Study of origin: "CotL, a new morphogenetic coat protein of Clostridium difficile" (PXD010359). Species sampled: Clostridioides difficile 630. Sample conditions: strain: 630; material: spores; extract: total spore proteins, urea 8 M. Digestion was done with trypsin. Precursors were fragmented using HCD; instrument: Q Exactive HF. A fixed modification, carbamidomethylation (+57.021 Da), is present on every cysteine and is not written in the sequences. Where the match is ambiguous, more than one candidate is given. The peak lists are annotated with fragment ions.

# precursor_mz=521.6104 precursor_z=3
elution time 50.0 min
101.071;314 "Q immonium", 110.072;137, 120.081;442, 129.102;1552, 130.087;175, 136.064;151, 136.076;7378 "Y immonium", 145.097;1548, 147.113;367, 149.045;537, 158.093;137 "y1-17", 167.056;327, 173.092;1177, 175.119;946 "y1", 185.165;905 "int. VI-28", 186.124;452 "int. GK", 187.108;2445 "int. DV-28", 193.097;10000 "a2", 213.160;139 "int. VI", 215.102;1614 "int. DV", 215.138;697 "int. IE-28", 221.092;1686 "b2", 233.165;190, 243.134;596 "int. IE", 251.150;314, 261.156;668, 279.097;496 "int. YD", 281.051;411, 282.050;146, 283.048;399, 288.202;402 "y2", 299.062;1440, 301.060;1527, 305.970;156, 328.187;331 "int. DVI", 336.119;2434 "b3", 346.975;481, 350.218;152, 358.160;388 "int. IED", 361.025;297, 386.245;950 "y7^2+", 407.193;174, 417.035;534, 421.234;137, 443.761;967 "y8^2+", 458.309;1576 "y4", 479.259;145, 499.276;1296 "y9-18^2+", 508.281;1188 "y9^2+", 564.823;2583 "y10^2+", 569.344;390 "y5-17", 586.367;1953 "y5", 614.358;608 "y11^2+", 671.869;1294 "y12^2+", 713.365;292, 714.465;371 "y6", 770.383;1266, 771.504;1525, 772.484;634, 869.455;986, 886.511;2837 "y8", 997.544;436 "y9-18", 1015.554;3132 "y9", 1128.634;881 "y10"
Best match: GYDVIEDGKQGIIR
Confidence: 99%
Competing matches: none found
Modified residues: none | Elemental formula: C68H111N19O23 | Calculated mass: 1561.8100 Da | Backbone bonds with an ion: 11 of 13 | Taxon: Clostridioides difficile | Measured neutral mass: 1561.809 Da
Probably mixed in: TAVGSFGGAFK [z=2] - 147.113 -> y1, 173.092 -> b2, 479.259 -> y5, 713.365 -> y7, 770.383 -> y8, 869.455 -> y9